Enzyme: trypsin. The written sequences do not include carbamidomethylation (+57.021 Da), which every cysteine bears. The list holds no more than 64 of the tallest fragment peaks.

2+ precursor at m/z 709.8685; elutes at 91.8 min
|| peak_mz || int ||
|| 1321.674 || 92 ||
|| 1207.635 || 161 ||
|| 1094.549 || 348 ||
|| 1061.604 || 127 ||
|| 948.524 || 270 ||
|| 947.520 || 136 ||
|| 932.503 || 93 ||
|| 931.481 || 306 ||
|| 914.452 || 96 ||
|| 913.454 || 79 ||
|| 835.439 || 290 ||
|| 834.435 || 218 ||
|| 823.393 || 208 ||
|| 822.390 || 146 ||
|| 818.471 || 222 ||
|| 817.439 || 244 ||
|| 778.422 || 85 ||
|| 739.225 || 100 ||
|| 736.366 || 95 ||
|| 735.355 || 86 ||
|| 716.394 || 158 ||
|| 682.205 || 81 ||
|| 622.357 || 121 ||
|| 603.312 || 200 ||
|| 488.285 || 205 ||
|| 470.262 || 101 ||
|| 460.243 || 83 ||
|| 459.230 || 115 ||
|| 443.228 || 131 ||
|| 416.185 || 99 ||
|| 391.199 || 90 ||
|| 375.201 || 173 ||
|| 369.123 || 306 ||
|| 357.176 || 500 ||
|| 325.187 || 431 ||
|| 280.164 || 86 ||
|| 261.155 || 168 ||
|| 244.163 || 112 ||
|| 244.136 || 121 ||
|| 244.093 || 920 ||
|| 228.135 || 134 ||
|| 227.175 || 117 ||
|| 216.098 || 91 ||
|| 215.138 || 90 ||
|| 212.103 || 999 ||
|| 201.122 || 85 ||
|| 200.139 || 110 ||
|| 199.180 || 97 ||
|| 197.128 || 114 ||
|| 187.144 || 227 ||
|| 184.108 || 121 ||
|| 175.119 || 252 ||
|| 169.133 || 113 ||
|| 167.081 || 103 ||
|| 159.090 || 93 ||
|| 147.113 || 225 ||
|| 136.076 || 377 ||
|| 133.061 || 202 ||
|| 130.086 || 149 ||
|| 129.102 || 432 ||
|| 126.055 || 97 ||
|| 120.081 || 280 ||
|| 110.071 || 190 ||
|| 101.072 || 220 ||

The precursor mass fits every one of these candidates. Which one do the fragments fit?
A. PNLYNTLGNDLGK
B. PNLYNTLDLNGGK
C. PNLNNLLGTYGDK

Candidate B, PNLYNTLDLNGGK. Matched b and y ions by option: 10 for A, 13 for B and 6 for C.

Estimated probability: 99%
Marked peaks: y1-H2O+ at 129.102 | y1-NH3+ at 130.086 | Y immonium at 136.076 | y1+ at 147.113 | a2+ at 184.108 | b2+ at 212.103 | y3+ at 261.155 | b3+ at 325.187 | y4+ at 375.201 | internal-NLY at 391.199 | y5+ at 488.285 | y6+ at 603.312 | y7+ at 716.394 | y8+ at 817.439 | y9-NH3+ at 914.452 | y9+ at 931.481 | y10+ at 1094.549 | y11+ at 1207.635 | y12+ at 1321.674